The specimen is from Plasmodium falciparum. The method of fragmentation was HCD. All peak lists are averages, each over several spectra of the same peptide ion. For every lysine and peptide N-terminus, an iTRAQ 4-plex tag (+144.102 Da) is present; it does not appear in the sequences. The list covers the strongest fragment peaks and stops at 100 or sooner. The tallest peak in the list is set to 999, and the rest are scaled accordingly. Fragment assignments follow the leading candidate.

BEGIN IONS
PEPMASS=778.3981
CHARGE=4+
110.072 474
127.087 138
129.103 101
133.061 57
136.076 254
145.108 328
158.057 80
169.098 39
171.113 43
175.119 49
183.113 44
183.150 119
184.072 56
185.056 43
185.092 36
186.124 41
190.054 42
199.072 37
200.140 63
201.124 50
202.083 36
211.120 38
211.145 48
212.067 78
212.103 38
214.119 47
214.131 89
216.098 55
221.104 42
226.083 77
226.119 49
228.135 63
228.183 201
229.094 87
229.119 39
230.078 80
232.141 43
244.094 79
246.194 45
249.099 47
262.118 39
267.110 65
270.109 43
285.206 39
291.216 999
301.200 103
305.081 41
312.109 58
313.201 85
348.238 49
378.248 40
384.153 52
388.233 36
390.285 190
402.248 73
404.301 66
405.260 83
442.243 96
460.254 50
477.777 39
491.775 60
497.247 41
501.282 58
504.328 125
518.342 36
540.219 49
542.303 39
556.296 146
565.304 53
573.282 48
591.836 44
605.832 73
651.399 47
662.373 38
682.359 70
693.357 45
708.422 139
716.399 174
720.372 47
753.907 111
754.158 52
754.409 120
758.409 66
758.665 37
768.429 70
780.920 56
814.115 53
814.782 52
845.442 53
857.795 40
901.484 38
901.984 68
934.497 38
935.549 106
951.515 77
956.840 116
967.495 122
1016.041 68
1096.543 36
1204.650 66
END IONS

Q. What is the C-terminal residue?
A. K (lysine).

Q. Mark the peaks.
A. {"291.216": "y1", "390.285": "y2", "504.328": "y3", "651.399": "y4", "708.422": "y5", "935.549": "y7", "1204.650": "y10", "716.399": "y12 2+", "780.920": "y13 2+", "845.442": "y14 2+", "901.984": "y15 2+", "951.515": "y16 2+", "1016.041": "y17 2+", "768.429": "y18 3+", "814.115": "y19 3+", "857.795": "y20 3+", "312.109": "b1", "540.219": "b3", "313.201": "b2-H3PO4", "442.243": "b3-H3PO4", "573.282": "b4-H3PO4", "491.775": "b6-H3PO4 2+", "556.296": "b7-H3PO4 2+", "605.832": "b8-H3PO4 2+", "662.373": "b9-H3PO4 2+", "753.907": "precursor-H3PO4 4+", "171.113": "int(IG)", "186.124": "int(NV-CO)", "200.140": "int(NI-CO)", "201.124": "int(VE-CO)", "202.083": "int(DN-CO)", "214.119": "int(NV)", "228.135": "int(NI)", "229.119": "int(VE)", "230.078": "int(DN)", "262.118": "int(FN)", "270.109": "int(PGD)", "384.153": "int(PGDN)", "402.248": "int(KE)", "110.072": "H immonium", "145.108": "whole tag", "754.158": "precursor-H3PO4 4+ 13C", "754.409": "precursor-H3PO4 4+ 13C2"}

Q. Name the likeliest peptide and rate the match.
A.
1) S[+79.9663]VEMHKEVLEEARPGDNIGFNVK, very strong, 99%